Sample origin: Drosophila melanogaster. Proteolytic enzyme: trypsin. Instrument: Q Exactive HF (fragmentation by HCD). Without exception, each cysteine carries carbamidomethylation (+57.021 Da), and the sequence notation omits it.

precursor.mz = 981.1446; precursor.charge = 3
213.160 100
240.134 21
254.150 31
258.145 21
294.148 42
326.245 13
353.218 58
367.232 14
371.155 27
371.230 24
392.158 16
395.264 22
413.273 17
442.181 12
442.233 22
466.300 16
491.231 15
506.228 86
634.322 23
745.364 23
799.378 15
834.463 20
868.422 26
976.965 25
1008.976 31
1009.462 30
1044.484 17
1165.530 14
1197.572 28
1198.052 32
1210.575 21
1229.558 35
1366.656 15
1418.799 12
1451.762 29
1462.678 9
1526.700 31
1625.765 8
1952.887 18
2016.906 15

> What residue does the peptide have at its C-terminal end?
Lysine [K].

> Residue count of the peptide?
It has 27 residues.

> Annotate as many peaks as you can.
y2 +M(ox)K at 294.148 | y4 +PD at 506.228 | y5 +K at 634.322 | y7 +AY at 868.422 | y10 +NLD at 1210.575 | y12 +GV at 1366.656 | y13 +C at 1526.700 | y14 +V at 1625.765 | y17 +PM(ox)F at 2016.906 | y17++ at 1008.976 | y18++ +A at 1044.484 | y22++ at 1229.558 | b2 +VI at 213.160 | b3 +I at 326.245 | b4 +S at 413.273 | y4-CH4SO at 442.233 | y17-CH4SO++ at 976.965 | b4-H2O at 395.264 | b5-H2O at 466.300 | PSAD internal at 371.155 | PM(ox)FV internal at 491.231

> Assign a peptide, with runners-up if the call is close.
1. VIISAPSADAPM(ox)FVCGVNLDAYKPDM(ox)K (99%)

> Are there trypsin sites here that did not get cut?
Zero.